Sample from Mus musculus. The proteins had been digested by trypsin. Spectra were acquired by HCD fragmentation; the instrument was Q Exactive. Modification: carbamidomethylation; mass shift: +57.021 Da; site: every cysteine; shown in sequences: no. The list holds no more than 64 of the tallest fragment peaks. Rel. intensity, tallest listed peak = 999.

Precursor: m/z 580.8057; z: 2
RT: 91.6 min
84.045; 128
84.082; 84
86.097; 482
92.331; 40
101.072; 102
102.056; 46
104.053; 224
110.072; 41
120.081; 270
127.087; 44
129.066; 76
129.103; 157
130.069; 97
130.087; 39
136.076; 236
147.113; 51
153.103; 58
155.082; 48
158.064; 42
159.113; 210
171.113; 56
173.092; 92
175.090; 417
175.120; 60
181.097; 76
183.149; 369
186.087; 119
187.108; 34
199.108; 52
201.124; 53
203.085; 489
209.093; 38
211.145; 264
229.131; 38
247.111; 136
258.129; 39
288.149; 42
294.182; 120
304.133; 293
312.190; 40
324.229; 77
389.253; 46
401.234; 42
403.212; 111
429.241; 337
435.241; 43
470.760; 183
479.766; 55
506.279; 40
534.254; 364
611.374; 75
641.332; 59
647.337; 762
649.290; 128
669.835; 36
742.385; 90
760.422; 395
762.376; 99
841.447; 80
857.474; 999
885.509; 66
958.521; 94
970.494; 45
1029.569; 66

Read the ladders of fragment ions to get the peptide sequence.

The 2+ precursor at m/z 580.8057 corresponds to a neutral mass of 1159.597 Da.

The y ladder begins at 19.018 (water plus a proton) and is read from the C-terminus:
y2 247.111: +228.093 = possibly D + L/I, or E + V, or M + P, or N + N
y3 403.212: +156.101 = R
y4 534.254: +131.042 = M
y5 647.337: +113.083 = L/I
y6 760.422: +113.085 = L/I
y7 857.474: +97.052 = P
y8 958.521: +101.047 = T
y9 1029.569: +71.048 = A
The last y ion falls 131.04 short of MH+, which corresponds to M

Reading from the N-terminal end, the b series starts at a proton (1.007):
b2 203.085: +202.078 = possibly A + M, or D + S, or T + T
b3 304.133: +101.048 = T

Partial sequence: MATPLLMR[228.093 Da]. Each L may be isoleucine.

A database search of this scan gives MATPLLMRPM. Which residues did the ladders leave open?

228.093 = PM (calculated 228.093)
Total: 1159.592 Da calculated, 1159.597 Da from the precursor.

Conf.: 99%
Fragment annotation: y2 247.111, y3 403.212, y4 534.254, y5 647.337, y6 760.422, y7 857.474, y7 2+ 429.241, y8 958.521, y8 2+ 479.766, y9 1029.569, b2 203.085, b3 304.133, b9 2+ 506.279, y8-H2O 2+ 470.760, a2 175.090, internal-AT-H2O 155.082, internal-TP-CO 171.113, internal-AT 173.092, internal-TP-H2O 181.097, internal-PL-CO 183.149, internal-TP 199.108, internal-PL 211.145, internal-MR 288.149, internal-TPL-H2O 294.182, internal-TPL 312.190, internal-PLL 324.229, internal-LMR 401.234, internal-PLLMR 611.374, imm(L/I) 86.097, imm(M) 104.053